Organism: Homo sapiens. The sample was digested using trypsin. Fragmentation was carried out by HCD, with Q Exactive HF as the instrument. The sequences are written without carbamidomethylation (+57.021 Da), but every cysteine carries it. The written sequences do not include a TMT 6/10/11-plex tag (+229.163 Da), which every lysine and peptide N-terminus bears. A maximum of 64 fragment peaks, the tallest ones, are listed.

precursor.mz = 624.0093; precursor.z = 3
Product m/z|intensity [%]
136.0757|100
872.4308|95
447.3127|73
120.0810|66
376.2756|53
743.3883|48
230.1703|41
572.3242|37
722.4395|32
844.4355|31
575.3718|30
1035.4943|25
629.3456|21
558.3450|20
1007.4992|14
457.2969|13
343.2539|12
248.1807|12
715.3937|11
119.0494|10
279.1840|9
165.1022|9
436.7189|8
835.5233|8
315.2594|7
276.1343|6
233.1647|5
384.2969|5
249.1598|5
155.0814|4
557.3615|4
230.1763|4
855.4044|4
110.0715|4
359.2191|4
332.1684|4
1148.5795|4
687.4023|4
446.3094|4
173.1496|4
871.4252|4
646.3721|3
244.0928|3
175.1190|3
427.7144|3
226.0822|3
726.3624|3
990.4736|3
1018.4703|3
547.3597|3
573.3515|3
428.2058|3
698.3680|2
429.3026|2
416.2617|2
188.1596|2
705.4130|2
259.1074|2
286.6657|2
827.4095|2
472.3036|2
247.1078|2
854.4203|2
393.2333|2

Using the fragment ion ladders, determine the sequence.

Neutral precursor mass: 1869.006 Da, from m/z 624.0093 at charge 3+.

y ions: C-terminus first, starting mass water plus a proton (19.018):
y1 376.2756: +357.2578 = K(+229.16)
y2 447.3127: +71.0371 = A
y3 575.3718: +128.0591 = Q
y4 722.4395: +147.0677 = F
y5 835.5233: +113.0838 = L/I
The last y ion falls 1034.49 short of MH+, which corresponds to a gap, left open

b ladder, read from the N-terminal end, beginning with a proton (1.007):
b1 343.2539: +342.2466 = L/I with the terminal +229.16
b2 457.2969: +114.0430 = N
b3 572.3242: +115.0273 = D
b4 629.3456: +57.0214 = G
b5 743.3883: +114.0427 = N
b6 872.4308: +129.0425 = E
b7 1035.4943: +163.0635 = Y
b8 1148.5795: +113.0852 = L/I

Spectrum assigned to LNDGNEYLFQAK (calc. 1869.004 Da). These steps cannot tell L from I.

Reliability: secure
Labelled peaks: imm(F) at 120.08; imm(Y) at 136.08; int NE-18 at 226.08; cleaved tag at 230.17; int NE at 244.09; int FQ at 276.13; a1 at 315.26; b1 at 343.25; y1 at 376.28; a2 at 429.30; y2 at 447.31; b2 at 457.30; y3-18 at 557.36; y3-17 at 558.35; b3 at 572.32; y3 at 575.37; b4 at 629.35; y4-17 at 705.41; a5 at 715.39; y4 at 722.44; b5-17 at 726.36; b5 at 743.39; y5 at 835.52; a6 at 844.44; b6-18 at 854.42; b6-17 at 855.40; b6 at 872.43; a7 at 1007.50; b7-17 at 1018.47; b7 at 1035.49; b8 at 1148.58